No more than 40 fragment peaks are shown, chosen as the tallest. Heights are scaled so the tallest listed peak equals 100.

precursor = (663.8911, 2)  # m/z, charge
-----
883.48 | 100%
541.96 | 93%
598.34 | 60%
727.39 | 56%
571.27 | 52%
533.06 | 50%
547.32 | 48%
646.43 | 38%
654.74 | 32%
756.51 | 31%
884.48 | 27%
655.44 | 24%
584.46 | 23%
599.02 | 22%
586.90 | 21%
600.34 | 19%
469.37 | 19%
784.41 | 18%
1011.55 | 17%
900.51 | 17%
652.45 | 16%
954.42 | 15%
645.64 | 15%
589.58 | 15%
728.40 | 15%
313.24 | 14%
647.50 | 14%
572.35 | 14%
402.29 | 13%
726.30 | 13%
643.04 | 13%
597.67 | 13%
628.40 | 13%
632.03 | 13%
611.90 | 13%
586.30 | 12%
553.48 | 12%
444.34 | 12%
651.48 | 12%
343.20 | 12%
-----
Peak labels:
444.34 → y4
600.34 → y6 +GV
756.51 → y8 +GV
343.20 → b3 +RAD
571.27 → b5 +LD
628.40 → b6 +G
727.39 → b7 +V
784.41 → b8 +G
883.48 → b9 +V
1011.55 → b10 +K
541.96 → b11++ +A
598.34 → b12++ +L
654.74 → precursor-H2O++
572.35 → b5 isotope
728.40 → b7 isotope
884.48 → b9 isotope
Suggested sequence: RADLDGVGVKALL, almost certain
Formula: C58H103N17O18 | Calculated mass: 1325.7667 Da | Explained intensity: 55% | Cleavages seen: 9 of 12 | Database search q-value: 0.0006 | Protein match: Pro-epidermal growth factor (EGF, P01133) | Position in protein: 184-196 | Neutral mass: 1325.768 Da | Residues whose order the peaks leave open: R1-D3, L4-D5

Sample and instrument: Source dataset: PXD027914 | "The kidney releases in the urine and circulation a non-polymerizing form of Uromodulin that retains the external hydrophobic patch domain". Sample organism: Homo sapiens. Experimental condition: method: Orbitrap Fusion Lumos, chymotrypsin digest, CID. Digest: chymotrypsin. Fragmentation technique: CID. Expect fragment mass errors of up to 0.5 m/z.